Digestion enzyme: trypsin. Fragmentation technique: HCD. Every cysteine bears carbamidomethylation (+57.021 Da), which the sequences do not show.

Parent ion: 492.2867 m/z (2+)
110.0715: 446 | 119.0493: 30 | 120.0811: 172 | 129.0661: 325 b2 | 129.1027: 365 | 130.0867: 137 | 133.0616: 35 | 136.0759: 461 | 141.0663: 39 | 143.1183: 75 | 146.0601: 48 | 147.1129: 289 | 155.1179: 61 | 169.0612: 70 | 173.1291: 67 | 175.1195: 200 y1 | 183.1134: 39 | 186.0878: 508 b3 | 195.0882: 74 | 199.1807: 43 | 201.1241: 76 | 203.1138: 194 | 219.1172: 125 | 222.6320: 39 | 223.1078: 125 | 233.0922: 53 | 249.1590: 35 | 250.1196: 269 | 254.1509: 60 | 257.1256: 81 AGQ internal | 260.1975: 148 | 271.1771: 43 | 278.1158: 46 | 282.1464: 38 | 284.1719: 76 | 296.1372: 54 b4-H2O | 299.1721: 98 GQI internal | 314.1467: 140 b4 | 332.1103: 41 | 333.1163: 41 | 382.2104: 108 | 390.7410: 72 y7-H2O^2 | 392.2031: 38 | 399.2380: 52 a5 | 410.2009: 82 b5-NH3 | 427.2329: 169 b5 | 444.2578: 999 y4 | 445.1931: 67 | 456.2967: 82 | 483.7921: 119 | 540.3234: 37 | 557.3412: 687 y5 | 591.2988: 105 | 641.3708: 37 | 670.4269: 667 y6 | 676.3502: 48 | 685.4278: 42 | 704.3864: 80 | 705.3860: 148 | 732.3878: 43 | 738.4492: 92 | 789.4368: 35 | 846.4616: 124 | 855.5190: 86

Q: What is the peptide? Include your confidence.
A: GAGQIIPTAR (very high)

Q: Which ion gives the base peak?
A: The peak at m/z 444.2578 is y4: the last 4 residues (PTAR), charge 1+.

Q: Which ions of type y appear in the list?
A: y1, y4, y5 and y6.